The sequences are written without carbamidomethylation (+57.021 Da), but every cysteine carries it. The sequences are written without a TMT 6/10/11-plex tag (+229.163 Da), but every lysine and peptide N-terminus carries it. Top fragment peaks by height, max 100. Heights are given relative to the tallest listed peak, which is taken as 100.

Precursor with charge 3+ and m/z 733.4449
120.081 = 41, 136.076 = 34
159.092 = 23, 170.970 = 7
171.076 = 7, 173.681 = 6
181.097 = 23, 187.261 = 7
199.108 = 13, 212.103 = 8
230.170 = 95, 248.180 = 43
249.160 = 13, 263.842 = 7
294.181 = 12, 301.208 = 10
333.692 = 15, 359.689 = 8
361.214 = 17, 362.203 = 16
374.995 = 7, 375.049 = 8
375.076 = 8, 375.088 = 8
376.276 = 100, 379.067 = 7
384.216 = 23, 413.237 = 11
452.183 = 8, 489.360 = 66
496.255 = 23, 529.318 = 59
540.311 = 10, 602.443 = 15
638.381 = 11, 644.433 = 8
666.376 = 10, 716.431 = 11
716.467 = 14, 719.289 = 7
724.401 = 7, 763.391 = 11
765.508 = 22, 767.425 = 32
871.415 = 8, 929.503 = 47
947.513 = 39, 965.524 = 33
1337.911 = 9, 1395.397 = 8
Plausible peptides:
  ALDHTPTLIELYIIK (99%)
Elemental formula: C98[13C]8H174N20[15N]2O27
Error: +0.0 ppm
Share of listed intensity explained: 59%
Bonds covered: 9 of 14
Observed mass: 2197.313 Da
Annotated peaks:
y1	376.276
y2	489.360
y3	602.443
y4	765.508
b1	301.208
b3	529.318
b4	666.376
b4(2+)	333.692
b5	767.425
b5(2+)	384.216
b7	965.524
b7-H2O	947.513
a4	638.381
internal TP-H2O	181.097
internal TP	199.108
internal TPTL	413.237
immonium Y	136.076
intact tag	230.170

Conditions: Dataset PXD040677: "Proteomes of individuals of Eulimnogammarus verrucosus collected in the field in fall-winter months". Whole animals ground in liquid nitrogen, SDS lysis, SP3 reduction, alkylation, trypsin digestion and TMT 10-plex labelling; nano-UPLC C18 reversed-phase 150 min gradient, Q Exactive HF, HCD; MaxQuant processing. Proteins were cut into peptides with trypsin. Instrument: Q Exactive HF. Where isotope peaks gave a fragment's charge, it was converted to its singly charged m/z.